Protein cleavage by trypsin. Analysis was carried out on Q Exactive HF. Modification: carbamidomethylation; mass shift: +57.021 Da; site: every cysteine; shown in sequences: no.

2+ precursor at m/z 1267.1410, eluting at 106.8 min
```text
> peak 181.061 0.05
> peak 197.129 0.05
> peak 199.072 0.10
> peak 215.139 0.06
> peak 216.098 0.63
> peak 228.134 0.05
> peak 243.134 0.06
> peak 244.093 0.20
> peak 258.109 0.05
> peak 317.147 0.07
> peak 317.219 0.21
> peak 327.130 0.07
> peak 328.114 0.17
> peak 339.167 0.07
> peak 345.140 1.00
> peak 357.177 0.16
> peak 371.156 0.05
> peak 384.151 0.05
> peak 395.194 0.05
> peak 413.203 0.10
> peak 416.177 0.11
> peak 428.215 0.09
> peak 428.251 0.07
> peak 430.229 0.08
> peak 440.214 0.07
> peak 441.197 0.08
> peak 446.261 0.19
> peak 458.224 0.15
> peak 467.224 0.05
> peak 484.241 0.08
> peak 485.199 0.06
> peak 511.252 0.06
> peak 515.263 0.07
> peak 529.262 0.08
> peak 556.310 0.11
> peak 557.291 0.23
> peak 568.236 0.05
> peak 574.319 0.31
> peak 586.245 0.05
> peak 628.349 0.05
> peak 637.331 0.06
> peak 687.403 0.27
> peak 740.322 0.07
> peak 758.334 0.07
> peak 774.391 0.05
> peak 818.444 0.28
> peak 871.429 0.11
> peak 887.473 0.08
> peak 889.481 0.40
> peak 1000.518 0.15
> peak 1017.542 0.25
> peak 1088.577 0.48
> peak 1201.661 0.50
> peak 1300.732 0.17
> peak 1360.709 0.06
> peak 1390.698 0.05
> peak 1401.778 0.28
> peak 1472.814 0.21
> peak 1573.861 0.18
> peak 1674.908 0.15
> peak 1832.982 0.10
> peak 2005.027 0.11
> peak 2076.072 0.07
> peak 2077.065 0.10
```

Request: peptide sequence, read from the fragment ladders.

The neutral mass is 2532.267 Da for the 2+ precursor at m/z 1267.1410.

y ions: C-terminus first, starting mass water plus a proton (19.018):
y? 317.219: +298.201 = a stretch that the mass alone does not identify
y? 446.261: +129.042 = E
y? 574.319: +128.058 = Q
y? 687.403: +113.084 = L/I
y? 818.444: +131.041 = M
y? 889.481: +71.037 = A
y? 1017.542: +128.061 = Q
y? 1088.577: +71.035 = A
y? 1201.661: +113.084 = L/I
y? 1300.732: +99.071 = V
y? 1401.778: +101.046 = T
y? 1472.814: +71.036 = A
y? 1573.861: +101.047 = T
y? 1674.908: +101.047 = T
y? 1832.982: +158.074 = a gap that could be A + S, or G + T
y? 2005.027: +172.045 = a gap that could be D + G
y? 2076.072: +71.045 = A
Gap from the last y ion to MH+: 457.20 = a stretch that the mass alone does not identify

b-ion ladder, read starting at the N-terminus, from a single proton (1.007):
b2 216.098: +215.091 = a gap that could be N + T, or Q + S
b3 345.140: +129.042 = E
b4 458.224: +113.084 = L/I
b5 529.262: +71.038 = A
b? 758.334: +229.072 = a gap that could be D + N

Given the precursor mass, the b ion at 758.334 and the y ion at 1832.982 break bonds that are 57.03 apart: G
Given the precursor mass, the b ion at 758.334 and the y ion at 1674.908 break bonds that are 101.04 apart: T

Reading, N- to C-terminus: (215.091 Da)ELA(172.045 Da)GTTTATVLAQAMLQE(298.201 Da) (unresolved stretches are given as masses). L = Leu or Ile.

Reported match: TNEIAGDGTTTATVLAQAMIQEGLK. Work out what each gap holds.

The gap of 215.091 is TN, calculated 215.091.
The gap of 172.045 is GD, calculated 172.048.
The gap of 298.201 is GLK, calculated 298.200.
The whole peptide comes to 2532.274 Da, against 2532.267 measured.

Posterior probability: 0.99
Fragment ions: 199.072 b2-NH3; 215.139 internal EI-CO; 216.098 b2; 243.134 internal EI; 244.093 internal NE; 258.109 internal QE; 317.147 a3; 317.219 y3; 327.130 b3-H2O; 328.114 b3-NH3; 339.167 internal NEI-H2O; 345.140 b3; 357.177 internal NEI; 428.215 internal NEIA; 428.251 y4-H2O; 430.229 a4; 440.214 b4-H2O; 441.197 b4-NH3; 446.261 y4; 458.224 b4; 511.252 b5-H2O; 529.262 b5; 556.310 y5-H2O; 557.291 y5-NH3; 574.319 y5; 687.403 y6; 740.322 b8-H2O; 758.334 b8; 818.444 y7; 889.481 y8; 1000.518 y9-NH3; 1017.542 y9; 1088.577 y10; 1201.661 y11; 1300.732 y12; 1401.778 y13; 1472.814 y14; 1573.861 y15; 1674.908 y16; 1832.982 y18; 2005.027 y20; 2076.072 y21; 2077.065 y21 isotope